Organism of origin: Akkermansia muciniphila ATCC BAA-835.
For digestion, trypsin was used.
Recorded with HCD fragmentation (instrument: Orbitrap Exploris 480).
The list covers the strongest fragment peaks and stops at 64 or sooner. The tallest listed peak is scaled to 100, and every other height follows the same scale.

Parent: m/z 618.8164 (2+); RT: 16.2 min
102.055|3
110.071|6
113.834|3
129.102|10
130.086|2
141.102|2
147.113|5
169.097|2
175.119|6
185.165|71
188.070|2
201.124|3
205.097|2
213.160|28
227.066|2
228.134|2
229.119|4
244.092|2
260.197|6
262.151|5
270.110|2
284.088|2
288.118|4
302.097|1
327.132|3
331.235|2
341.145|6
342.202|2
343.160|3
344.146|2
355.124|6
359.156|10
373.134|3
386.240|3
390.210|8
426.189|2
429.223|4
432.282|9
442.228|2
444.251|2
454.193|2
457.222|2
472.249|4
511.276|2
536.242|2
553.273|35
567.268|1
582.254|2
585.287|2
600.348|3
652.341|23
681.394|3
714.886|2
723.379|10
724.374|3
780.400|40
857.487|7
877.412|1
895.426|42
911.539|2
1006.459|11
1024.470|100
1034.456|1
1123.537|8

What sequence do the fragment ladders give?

The neutral mass of the precursor (m/z 618.8164, 2+) is 1235.618 Da.

y ladder as read from the C-terminus, with water plus a proton (19.018) as the base:
y1 175.119: +156.101 = R
y2 262.151: +87.032 = S
y3 390.210: +128.059 = Q
y4 553.273: +163.063 = Y
y5 652.341: +99.068 = V
y6 723.379: +71.038 = A
y7 780.400: +57.021 = G
y8 895.426: +115.026 = D
y9 1024.470: +129.044 = E
y10 1123.537: +99.067 = V
From the final y ion to the full peptide (MH+): 113.09 = L/I

Reading the b ions from the N-terminus, with a proton (1.007) as the start:
b2 213.160: +212.153 = possibly L/I + V (order not shown)
b3 342.202: +129.042 = E
b 585.287: +243.085 = possibly D + Q, or E + N, or G + W (order not shown)

The matched peptide is LVEDGAVYQSR, calculated mass 1235.615 Da. The steps do not tell L from I, so the letters chosen there are not shown by the ladders.

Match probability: 0.99
What each peak is:
y1+	175.119
y2+	262.151
y3+	390.210
y4+	553.273
y5+	652.341
y6+	723.379
y7+	780.400
y8+	895.426
y9+	1024.470
y10+	1123.537
b2+	213.160
b3+	342.202
b6+	585.287
y4-NH3+	536.242
y8-H2O+	877.412
y9-H2O+	1006.459
a2+	185.165
int(VE-CO)	201.124
int(GAV)	228.134
int(VE)	229.119
int(DGA)	244.092
int(EDG-H2O)	284.088
int(EDG)	302.097
int(DGAV)	343.160
int(VED)	344.146
int(EDGA)	373.134
imm(E)	102.055